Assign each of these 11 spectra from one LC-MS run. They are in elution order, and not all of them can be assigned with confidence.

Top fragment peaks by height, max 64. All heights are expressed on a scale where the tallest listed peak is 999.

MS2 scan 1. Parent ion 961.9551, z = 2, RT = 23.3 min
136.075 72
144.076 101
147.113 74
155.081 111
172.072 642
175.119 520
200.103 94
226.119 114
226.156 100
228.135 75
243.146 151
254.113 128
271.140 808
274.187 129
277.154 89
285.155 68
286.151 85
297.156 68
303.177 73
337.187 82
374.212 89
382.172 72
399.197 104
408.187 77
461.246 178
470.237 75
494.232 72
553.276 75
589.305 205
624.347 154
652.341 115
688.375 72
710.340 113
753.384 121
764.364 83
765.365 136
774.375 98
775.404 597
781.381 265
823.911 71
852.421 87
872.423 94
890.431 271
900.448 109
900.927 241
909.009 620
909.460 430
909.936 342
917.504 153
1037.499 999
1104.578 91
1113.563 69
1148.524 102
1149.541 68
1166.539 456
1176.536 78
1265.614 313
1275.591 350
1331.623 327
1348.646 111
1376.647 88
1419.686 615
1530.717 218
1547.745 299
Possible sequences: unidentified
Measured neutral mass: 1921.896 Da

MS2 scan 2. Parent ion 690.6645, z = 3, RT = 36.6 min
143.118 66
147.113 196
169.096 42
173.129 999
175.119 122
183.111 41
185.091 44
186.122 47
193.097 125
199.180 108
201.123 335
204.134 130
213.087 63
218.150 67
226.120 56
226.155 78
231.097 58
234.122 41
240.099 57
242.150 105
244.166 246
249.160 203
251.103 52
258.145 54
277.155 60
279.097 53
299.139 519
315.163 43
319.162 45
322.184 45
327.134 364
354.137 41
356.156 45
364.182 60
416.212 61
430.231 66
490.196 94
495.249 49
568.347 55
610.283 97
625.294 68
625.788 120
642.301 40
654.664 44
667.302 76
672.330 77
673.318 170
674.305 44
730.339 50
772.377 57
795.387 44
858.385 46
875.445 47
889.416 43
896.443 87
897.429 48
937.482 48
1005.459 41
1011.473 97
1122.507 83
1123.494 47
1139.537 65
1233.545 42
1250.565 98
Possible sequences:
- SLYYYIQQDTKGDYQK(cam) - moderate, 65%
- SLYYYIQQDTK(cam)GDYQK - very weak, 5%
The fragments leave the site open.
Measured neutral mass: 2068.972 Da
What each peak is, taking the likeliest candidate: 173.13 = a2; 201.12 = b2; 204.13 = y1; 625.79 = y10-NH3 2+; 1250.57 = y10-NH3; 610.28 = y4; 1011.47 = y8; 490.20 = internal-YYY; 896.44 = y7; 1122.51 = y9-NH3; 667.30 = y5; 625.29 = y10-H2O 2+; 1139.54 = y9; 364.18 = b3; 772.38 = y12 2+; 495.25 = y3; 186.12 = y1-H2O; 795.39 = y6; 315.16 = y2-NH3; 183.11 = b2-H2O

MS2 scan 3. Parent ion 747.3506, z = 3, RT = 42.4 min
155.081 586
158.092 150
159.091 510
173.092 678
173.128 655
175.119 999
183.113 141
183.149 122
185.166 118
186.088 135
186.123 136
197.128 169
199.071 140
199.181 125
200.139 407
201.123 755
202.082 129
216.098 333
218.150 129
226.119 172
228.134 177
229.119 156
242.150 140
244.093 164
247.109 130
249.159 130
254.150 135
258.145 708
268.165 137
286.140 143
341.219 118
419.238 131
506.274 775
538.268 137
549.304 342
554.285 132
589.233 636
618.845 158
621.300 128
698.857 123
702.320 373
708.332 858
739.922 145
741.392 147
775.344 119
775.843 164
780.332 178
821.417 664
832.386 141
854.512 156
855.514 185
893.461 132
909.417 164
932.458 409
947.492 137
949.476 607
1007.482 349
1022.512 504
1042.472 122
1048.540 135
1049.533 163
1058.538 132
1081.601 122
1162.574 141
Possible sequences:
- KC(cam)N(deam)GGAINC(cam)TNVQISDSPFR picked at isotope +1 - strong, 90%
Modifications: carbamidomethylation on C2, deamidation on N3 and carbamidomethylation on C9
Monoisotopic mass: 2238.0158 Da
Bond coverage: 11 of 19
Taxon: Homo sapiens
Measured neutral mass: 2239.030 Da (M+1 peak)
What each peak is: 175.12 = y1; 708.33 = y6; 506.27 = y4; 821.42 = y7; 589.23 = b6; 949.48 = y8; 932.46 = y8-NH3; 702.32 = b7; 158.09 = y1-NH3; 1162.57 = y10; 242.15 = internal-GAI; 1048.54 = y9; 186.09 = internal-GGA; 419.24 = y3; 621.30 = y5; 341.22 = internal-VQI

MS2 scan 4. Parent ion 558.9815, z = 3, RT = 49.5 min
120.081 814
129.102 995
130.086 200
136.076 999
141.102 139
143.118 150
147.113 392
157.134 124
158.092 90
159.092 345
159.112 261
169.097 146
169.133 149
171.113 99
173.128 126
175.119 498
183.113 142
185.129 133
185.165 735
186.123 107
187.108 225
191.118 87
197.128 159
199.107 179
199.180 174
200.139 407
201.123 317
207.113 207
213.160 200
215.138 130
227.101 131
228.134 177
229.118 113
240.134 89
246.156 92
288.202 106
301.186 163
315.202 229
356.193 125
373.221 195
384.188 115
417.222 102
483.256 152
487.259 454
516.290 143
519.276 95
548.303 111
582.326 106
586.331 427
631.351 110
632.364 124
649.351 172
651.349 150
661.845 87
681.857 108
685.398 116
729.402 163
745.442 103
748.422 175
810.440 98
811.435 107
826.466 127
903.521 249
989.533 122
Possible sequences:
- NLLSVAYK(cam)NVVGGQR - very weak, 30%
- (cam)-NLLSVAYKNVVGGQR - very weak, 5%
The fragments leave the site open.
Measured neutral mass: 1673.923 Da
What each peak is, taking the likeliest candidate: 136.08 = immonium Y; 175.12 = y1; 200.14 = a2; 228.13 = b2; 729.40 = y7; 516.29 = y5; 417.22 = y4; 158.09 = y1-NH3

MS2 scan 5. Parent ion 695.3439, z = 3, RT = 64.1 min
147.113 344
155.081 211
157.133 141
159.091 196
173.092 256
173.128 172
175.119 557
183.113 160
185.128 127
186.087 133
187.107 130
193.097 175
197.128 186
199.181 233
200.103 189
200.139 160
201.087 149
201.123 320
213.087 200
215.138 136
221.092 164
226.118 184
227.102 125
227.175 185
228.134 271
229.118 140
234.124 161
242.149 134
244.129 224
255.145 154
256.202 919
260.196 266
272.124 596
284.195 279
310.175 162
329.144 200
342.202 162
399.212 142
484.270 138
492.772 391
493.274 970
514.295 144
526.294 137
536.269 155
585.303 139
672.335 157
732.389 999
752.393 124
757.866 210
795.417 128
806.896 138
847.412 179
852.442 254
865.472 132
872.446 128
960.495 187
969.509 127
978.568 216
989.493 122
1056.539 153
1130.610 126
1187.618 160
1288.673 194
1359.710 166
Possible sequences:
- (cam)-VDINAPDVDVHGPDWHLK - weak, 40%
Measured neutral mass: 2083.010 Da
What each peak is: 272.12 = b2; 147.11 = y1; 260.20 = y2; 852.44 = y7; 244.13 = a2; 757.87 = y13 2+; 159.09 = immonium W; 536.27 = y9-NH3 2+; 795.42 = y6; 989.49 = y8

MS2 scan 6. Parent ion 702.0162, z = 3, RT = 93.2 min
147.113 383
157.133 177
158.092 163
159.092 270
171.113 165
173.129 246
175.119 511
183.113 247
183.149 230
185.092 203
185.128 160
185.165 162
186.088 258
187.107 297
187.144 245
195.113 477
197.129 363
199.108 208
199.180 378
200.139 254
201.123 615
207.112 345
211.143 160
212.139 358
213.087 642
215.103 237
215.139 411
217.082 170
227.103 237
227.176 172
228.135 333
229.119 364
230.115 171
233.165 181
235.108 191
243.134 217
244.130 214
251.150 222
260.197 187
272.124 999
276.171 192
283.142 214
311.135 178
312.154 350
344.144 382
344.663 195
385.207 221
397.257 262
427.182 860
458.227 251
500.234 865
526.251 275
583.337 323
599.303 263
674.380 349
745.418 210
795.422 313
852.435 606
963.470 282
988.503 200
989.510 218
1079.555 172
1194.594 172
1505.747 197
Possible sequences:
- (cam)-VDIDVPDVDVQGPDWHLK - moderate, 75%
Measured neutral mass: 2103.027 Da
What each peak is: 272.12 = b2; 500.23 = b4; 427.18 = internal-DVPD; 852.44 = y7; 147.11 = y1; 344.14 = internal-DID; 312.15 = internal-DVP; 583.34 = y4; 795.42 = y6; 963.47 = y8-NH3; 526.25 = internal-PDVDV; 159.09 = immonium W; 599.30 = b5; 397.26 = y3; 385.21 = b3; 283.14 = internal-QGP; 244.13 = a2; 1505.75 = y13; 260.20 = y2; 1079.56 = y9; 1194.59 = y10

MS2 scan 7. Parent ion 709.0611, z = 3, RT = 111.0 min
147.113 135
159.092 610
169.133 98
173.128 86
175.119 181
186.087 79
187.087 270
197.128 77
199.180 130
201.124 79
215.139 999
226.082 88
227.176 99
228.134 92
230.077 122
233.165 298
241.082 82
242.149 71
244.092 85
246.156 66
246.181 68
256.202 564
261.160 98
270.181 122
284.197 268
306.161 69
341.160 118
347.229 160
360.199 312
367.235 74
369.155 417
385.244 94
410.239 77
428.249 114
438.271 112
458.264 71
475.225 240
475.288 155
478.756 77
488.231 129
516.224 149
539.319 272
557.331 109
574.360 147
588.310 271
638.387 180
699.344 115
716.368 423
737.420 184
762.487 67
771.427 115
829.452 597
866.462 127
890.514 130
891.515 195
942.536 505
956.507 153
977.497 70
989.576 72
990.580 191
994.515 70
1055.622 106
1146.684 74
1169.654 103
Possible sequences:
- (cam)-ILTATVDNANILLQIDNAR - moderate, 65%
Measured neutral mass: 2124.161 Da
What each peak is: 215.14 = internal-LT; 829.45 = y7; 256.20 = a2; 942.54 = y8; 716.37 = y6; 360.20 = y3; 539.32 = b5-H2O; 588.31 = y5; 284.20 = b2; 475.23 = y4; 175.12 = y1; 638.39 = b6-H2O; 956.51 = b9; 199.18 = internal-IL-CO; 230.08 = internal-DN; 771.43 = b7; 699.34 = y6-NH3; 438.27 = b4-H2O; 557.33 = b5; 1055.62 = y9; 1169.65 = y10; 227.18 = internal-IL; 385.24 = b3; 228.13 = internal-NI; 173.13 = internal-TV-CO; 201.12 = internal-TV; 186.09 = internal-NA; 197.13 = internal-LT-H2O; 367.24 = b3-H2O; 242.15 = internal-LQ; 246.16 = y2

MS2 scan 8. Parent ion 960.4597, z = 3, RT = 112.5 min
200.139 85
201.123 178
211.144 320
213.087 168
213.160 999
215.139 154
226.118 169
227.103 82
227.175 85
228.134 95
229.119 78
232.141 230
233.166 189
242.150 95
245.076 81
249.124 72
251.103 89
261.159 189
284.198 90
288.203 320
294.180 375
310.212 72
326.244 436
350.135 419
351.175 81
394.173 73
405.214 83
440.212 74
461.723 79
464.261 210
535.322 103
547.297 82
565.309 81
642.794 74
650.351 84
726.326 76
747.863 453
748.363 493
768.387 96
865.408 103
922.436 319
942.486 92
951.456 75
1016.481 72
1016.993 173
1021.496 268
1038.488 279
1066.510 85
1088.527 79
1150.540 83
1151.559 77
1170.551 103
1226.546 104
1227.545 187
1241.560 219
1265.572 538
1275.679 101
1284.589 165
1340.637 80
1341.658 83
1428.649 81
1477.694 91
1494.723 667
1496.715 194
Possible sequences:
- VLLAPLGDDFRYC(cam)EYTEWDLQFK picked at isotope +1 - strong, 90%
Modifications: carbamidomethylation on C13
Monoisotopic mass: 2877.3684 Da
Bond coverage: 7 of 22
Taxon: Homo sapiens
Measured neutral mass: 2878.357 Da (M+1 peak)
What each peak is: 213.16 = b2; 326.24 = b3; 294.18 = y2; 1241.56 = y19 2+; 1284.59 = b21-NH3 2+; 535.32 = y4; 1066.51 = y8; 650.35 = y5; 405.21 = y3-NH3; 1340.64 = y10-H2O

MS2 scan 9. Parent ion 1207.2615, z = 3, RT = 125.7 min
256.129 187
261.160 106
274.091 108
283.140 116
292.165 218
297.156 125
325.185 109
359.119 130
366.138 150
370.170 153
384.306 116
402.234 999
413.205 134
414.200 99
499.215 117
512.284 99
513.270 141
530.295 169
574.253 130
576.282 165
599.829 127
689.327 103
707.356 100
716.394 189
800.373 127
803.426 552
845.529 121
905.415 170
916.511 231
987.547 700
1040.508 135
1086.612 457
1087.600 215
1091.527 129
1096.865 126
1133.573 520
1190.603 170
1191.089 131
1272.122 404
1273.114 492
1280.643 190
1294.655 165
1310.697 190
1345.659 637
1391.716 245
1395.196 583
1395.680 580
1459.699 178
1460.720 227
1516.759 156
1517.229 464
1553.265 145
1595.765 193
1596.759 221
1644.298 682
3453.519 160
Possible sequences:
- IAFPSANEVFYNPVQEFNRDLTC(cam)AVITEFAR picked at isotope +1 - strong, 90%
Modifications: carbamidomethylation on C23
Monoisotopic mass: 3617.7613 Da
Bond coverage: 11 of 30
Taxon: Homo sapiens
Measured neutral mass: 3618.763 Da (M+1 peak)
What each peak is: 1644.30 = y28 2+; 1345.66 = y22 2+; 1395.20 = y23 2+; 1395.68 = y12; 1133.57 = y19 2+; 1272.12 = y21 2+; 1595.77 = y27 2+; 1280.64 = y11; 256.13 = internal-PSA; 1459.70 = y24 2+; 1190.60 = y20 2+; 1516.76 = y25 2+; 370.17 = internal-PSAN; 499.22 = internal-PSANE; 325.19 = internal-PVQ; 414.20 = internal-ANEV

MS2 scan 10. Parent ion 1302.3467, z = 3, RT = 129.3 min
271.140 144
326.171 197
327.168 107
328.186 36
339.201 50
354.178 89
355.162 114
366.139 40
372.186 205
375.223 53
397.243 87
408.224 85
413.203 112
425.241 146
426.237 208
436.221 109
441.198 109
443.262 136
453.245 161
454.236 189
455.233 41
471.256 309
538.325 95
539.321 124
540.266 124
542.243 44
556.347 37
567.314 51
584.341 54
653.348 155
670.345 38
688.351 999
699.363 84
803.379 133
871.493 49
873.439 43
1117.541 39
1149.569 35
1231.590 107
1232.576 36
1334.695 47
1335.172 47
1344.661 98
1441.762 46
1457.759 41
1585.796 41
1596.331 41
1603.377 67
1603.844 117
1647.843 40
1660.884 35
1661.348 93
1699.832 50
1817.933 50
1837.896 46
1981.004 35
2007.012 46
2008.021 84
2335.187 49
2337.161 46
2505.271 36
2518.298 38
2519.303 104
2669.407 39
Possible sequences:
- SLGNVIDPLDVIYGISLQGLHN(deam)QLLNSNLDPSEVEK - weak, 40%
- SLGNVIDPLDVIYGISLQ(deam)GLHNQLLNSNLDPSEVEK - very weak, 5%
The fragments leave the site open.
Measured neutral mass: 3904.018 Da
What each peak is, taking the likeliest candidate: 688.35 = y6; 471.26 = b5; 372.19 = b4; 326.17 = internal-IDP; 454.24 = b5-NH3; 453.25 = b5-H2O; 425.24 = internal-VIDP; 271.14 = internal-GNV; 443.26 = a5; 803.38 = y7; 1603.84 = y29 2+; 355.16 = b4-NH3; 413.20 = internal-LDPS; 441.20 = internal-DPLD; 1231.59 = y11; 1344.66 = y12; 538.33 = internal-PLDVI; 1661.35 = y30 2+; 354.18 = b4-H2O; 2008.02 = y18; 699.36 = b7; 584.34 = b6; 375.22 = y3; 567.31 = b6-NH3; 1335.17 = y24 2+; 1837.90 = y16; 542.24 = internal-PSEVE; 1585.80 = y14; 1457.76 = y13; 1117.54 = y10; 670.35 = y6-H2O; 556.35 = a6; 328.19 = internal-VID

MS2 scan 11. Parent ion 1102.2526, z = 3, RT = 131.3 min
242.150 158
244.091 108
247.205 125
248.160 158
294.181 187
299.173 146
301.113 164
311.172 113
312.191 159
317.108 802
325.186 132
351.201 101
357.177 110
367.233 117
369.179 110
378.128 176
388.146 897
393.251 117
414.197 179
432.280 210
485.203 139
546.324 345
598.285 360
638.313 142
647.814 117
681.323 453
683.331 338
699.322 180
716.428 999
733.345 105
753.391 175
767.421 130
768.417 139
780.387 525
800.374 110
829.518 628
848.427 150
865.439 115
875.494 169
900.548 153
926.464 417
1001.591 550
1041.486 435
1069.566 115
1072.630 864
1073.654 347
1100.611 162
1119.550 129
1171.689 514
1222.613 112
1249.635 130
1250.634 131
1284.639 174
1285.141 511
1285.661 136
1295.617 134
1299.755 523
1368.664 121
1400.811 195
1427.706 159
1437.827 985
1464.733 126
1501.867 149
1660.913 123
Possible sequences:
- (cam)-SGDAPLTVNELGTAYVSATTGAVATALGLNALTK - moderate, 75%
Measured neutral mass: 3303.736 Da
What each peak is: 716.43 = y7; 388.15 = b4; 1072.63 = y11; 317.11 = b3; 829.52 = y8; 1001.59 = y10; 780.39 = b8-H2O; 1299.76 = y14; 1171.69 = y12; 681.32 = b7-H2O; 1041.49 = b10; 598.29 = b6; 546.32 = y5; 432.28 = y4; 1400.81 = y15; 294.18 = internal-PLT-H2O; 699.32 = b7; 414.20 = internal-NELG; 312.19 = internal-PLT; 242.15 = internal-AVA; 248.16 = y2; 900.55 = y9; 1501.87 = y16; 299.17 = internal-LNA; 485.20 = b5; 1295.62 = b13-NH3; 357.18 = internal-NEL; 244.09 = internal-NE

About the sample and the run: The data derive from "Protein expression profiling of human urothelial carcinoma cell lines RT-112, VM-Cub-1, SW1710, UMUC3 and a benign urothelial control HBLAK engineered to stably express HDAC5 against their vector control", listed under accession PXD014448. The material is from Homo sapiens. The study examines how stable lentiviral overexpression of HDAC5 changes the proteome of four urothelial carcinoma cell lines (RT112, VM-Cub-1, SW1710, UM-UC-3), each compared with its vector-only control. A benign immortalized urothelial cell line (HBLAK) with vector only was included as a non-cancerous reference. Conditions of this sample: strain: VM-CUB-1; material: cultured cells; genotype: empty vector control; health: urothelial carcinoma; medium: DMEM GlutaMAX with 10% fetal calf serum. Proteins were digested with trypsin. These are HCD spectra acquired on Q Exactive.